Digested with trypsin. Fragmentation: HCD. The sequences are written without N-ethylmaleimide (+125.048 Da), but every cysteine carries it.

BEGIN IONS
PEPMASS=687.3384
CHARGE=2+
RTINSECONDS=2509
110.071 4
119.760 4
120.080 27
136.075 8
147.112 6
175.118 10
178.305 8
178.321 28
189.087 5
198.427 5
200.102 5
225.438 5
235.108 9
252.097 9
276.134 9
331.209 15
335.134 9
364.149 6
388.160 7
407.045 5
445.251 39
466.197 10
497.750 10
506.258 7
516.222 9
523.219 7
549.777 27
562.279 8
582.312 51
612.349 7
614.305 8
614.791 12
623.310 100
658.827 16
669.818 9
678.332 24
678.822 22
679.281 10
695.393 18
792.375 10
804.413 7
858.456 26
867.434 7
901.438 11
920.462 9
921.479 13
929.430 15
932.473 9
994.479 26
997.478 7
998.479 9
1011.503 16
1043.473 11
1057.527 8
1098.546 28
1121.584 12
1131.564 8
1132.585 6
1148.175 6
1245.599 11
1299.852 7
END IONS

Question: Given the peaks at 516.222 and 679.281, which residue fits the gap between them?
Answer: The observed gap, 163.059, agrees with the residue mass of tyrosine (Y), 163.063.

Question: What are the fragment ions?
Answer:
y1 +R	175.118
y3 +GV	331.209
y4 +N	445.251
y5 +H	582.312
y6 +L	695.393
y7 +Y	858.456
y8 +H[Oxidation]	1011.503
y8 2+	506.258
y9 +S	1098.546
y9 2+	549.777
y10 +F	1245.599
y10 2+	623.310
y11 2+ +A	658.827
b3 +GAF	276.134
b5 +SH[Oxidation]	516.222
b6 +Y	679.281
b7 +L	792.375
b8 +H	929.430
b9 +N	1043.473
y8-NH3	994.479
y8-NH3 2+	497.750
y10-H2O 2+	614.305
y10-NH3 2+	614.791
parent-H2O 2+	678.332
parent-NH3 2+	678.822
int. FS	235.108
int. FSH[Oxidation]	388.160
immonium H	110.071
immonium F	120.080
immonium Y	136.075

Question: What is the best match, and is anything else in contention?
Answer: GAFSH[Oxidation]YLHNGVR (probable)

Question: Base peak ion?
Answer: That's y10 2+ at m/z 623.310, in other words the last 10 residues (FSHYLHNGVR), charge 2+.

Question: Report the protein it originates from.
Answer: Cytochrome b-c1 complex subunit 8 (FGENESH: predicted gene_3.197, A0A061B7C7, Rhodotorula toruloides), residues 47 to 58.